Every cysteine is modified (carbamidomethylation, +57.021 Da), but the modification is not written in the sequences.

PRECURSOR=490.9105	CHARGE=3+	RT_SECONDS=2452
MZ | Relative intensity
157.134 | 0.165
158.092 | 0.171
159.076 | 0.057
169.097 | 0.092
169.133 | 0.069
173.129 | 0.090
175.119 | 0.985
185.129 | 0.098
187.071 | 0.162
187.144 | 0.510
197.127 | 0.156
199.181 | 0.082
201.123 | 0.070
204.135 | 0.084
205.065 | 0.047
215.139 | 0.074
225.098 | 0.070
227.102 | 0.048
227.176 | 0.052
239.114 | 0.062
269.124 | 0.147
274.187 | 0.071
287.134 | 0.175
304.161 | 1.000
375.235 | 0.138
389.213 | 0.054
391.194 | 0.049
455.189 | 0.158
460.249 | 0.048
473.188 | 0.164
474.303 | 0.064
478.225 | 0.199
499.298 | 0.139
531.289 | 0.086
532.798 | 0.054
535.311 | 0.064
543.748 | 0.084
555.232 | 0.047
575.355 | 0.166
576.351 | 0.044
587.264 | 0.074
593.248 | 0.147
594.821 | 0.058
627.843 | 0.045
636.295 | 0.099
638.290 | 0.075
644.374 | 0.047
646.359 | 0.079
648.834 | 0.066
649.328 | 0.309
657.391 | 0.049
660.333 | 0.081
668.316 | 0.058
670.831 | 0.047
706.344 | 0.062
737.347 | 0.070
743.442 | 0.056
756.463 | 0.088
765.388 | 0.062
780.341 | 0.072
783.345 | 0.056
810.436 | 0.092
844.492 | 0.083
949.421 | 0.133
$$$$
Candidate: LALSHGADLN[Deamidated]STDR [99%]
Elemental formula: C60H99N19O24; Theoretical neutral mass: 1469.7110 Da; Mass error: -0.9 ppm; Cleavages seen: 9 of 13; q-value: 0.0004; Taxon: Cupriavidus metallidurans; Order not fixed by the main ion series: L1-A2, G6-D8, T12-D13
Fragment ions: 175.119 = y1; 391.194 = y3; 478.225 = y4; 593.248 = y5; 706.344 = y6; 949.421 = y9; 543.748 = y10²⁺; 587.264 = y11²⁺; 185.129 = b2; 765.388 = b8; 158.092 = y1-NH3; 157.134 = a2

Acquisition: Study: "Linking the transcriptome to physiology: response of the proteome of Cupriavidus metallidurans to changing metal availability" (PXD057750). The origin of the sample is Cupriavidus metallidurans CH34. Digestion was done with trypsin. Tandem mass spectra were obtained on Orbitrap Exploris 480 by means of HCD fragmentation.